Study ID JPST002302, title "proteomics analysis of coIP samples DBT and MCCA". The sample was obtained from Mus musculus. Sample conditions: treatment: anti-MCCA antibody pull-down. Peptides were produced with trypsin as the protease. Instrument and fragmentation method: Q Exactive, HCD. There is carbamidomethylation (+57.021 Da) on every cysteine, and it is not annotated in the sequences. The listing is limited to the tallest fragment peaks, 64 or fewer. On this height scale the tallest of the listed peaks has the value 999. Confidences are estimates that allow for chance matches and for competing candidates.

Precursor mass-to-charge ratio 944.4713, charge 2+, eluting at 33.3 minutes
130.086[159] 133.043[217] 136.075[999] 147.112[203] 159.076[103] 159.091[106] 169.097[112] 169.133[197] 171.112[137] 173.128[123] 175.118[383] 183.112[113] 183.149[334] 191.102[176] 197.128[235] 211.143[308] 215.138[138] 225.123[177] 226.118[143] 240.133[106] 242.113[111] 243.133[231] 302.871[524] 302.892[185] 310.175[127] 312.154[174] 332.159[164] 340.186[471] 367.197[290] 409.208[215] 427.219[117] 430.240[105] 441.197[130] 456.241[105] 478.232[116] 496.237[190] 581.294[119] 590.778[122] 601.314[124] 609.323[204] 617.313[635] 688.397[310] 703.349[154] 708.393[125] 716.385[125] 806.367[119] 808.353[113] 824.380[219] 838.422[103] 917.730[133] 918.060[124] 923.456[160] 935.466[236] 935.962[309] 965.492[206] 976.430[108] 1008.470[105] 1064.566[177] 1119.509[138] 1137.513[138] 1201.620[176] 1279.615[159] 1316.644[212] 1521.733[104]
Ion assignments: y1 147.112 | y2 310.175 | y3 367.197 | y4 496.237 | y5 609.323 | y6 708.393 | y8 965.492 | y9 1064.566 | y10 1201.620 | y10^2+ 601.314 | b7 824.380 | b8 923.456 | b10^2+ 590.778 | b11 1279.615 | b13 1521.733 | y1-NH3 130.086 | y4-H2O 478.232 | b2-H2O 226.118 | b7-H2O 806.367 | parent-H2O^2+ 935.466 | parent-NH3^2+ 935.962 | internal VQEV 456.241 | imm Y 136.075
ID: (carb)-LSSELNHVQEVLEGYK
Match probability: 0.85
Runners-up: nothing close
Theoretical neutral mass: 1886.9374 Da | Error: -5.0 ppm | Backbone bonds with an ion: 9 of 15 | Observed mass: 1886.928 Da | Order taken from the database: L1-N6, Q9-E10